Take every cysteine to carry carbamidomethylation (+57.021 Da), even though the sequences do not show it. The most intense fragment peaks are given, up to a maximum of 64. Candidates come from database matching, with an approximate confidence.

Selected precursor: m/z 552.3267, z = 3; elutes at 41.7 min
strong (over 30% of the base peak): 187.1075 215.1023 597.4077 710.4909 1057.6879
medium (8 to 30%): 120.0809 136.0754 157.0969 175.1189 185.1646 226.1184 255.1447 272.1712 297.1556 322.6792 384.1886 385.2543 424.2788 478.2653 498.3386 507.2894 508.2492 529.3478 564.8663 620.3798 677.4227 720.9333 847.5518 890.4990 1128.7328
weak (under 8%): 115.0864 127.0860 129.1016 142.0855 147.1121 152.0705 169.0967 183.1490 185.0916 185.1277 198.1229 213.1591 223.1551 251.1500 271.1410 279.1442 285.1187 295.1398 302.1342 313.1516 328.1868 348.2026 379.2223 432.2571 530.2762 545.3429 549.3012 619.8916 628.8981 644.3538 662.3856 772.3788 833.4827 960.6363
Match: DVSPQAPIHIVIIPR
Assignment confidence: 99%
Next best: nothing close
Modifications: none
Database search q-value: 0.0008
Precursor neutral mass: 1653.958 Da
Residues whose order the peaks leave open: D1-V2
Fragment assignments: {"187.1075": "a2+", "597.4077": "y5+", "1057.6879": "y9+", "215.1023": "b2+", "710.4909": "y6+", "226.1184": "int(PQ)", "847.5518": "y7+", "297.1556": "int(PQA)", "498.3386": "y4+", "424.2788": "y7++", "564.8663": "y10++", "529.3478": "y9++", "1128.7328": "y10+", "620.3798": "y11-NH3++", "677.4227": "y12++", "720.9333": "y13++", "272.1712": "y2+", "385.2543": "y3+", "507.2894": "int(PQAPI)", "255.1447": "y2-NH3+", "157.0969": "int(SP-CO)", "175.1189": "y1+", "384.1886": "int(SPQA)", "169.0967": "int(AP)", "644.3538": "int(PQAPIH)", "302.1342": "b3+", "251.1500": "int(IH)", "348.2026": "int(PIH)", "628.8981": "y11++", "313.1516": "int(SPQ)", "185.0916": "int(SP)", "223.1551": "int(IH-CO)", "960.6363": "y8+", "295.1398": "int(SPQ-H2O)", "198.1229": "int(PQ-CO)"}
Probable second peptide in the scan: VIDLLAPYAK (2+), giving y1+ 147.1121, b2+ 213.1591, b3+ 328.1868, y4+ 478.2653, y5+ 549.3012, y6+ 662.3856, y8+ 890.4990

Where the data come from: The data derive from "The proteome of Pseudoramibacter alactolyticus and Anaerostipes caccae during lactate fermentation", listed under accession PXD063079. Organisms in this study: Anaerostipes caccae and Pseudoramibacter alactolyticus. Recorded for this sample: material: cells; time: mid-exponential phase. Peptides were produced with trypsin as the protease. Acquisition: HCD on Q Exactive.